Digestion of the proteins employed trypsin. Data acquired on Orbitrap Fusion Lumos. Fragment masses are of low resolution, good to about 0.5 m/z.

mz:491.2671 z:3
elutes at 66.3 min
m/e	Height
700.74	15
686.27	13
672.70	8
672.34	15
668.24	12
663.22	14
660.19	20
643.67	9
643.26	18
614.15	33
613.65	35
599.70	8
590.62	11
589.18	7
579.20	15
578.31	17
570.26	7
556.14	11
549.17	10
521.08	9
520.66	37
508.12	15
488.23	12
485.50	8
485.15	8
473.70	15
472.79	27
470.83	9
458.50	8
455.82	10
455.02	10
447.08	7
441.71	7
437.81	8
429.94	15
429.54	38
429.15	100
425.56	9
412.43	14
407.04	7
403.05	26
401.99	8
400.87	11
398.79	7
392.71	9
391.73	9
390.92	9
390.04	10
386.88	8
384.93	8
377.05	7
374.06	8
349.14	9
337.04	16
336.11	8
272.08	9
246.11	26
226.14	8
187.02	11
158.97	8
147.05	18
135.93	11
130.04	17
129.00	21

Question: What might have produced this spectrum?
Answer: ADIRENLEREVK - very strong

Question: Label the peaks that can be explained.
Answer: 147.05 y1, 246.11 y2, 660.19 y5, 429.15 y10+++, 700.74 y11++, 187.02 b2, 549.17 b9++, 613.65 b10++, 663.22 b11++, 129.00 y1-H2O, 158.97 a2, 272.08 a3, 643.26 y10++ or y5-NH3, 485.50 parent-H2O+++

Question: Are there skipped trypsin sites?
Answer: n = 2; after R4 and R9.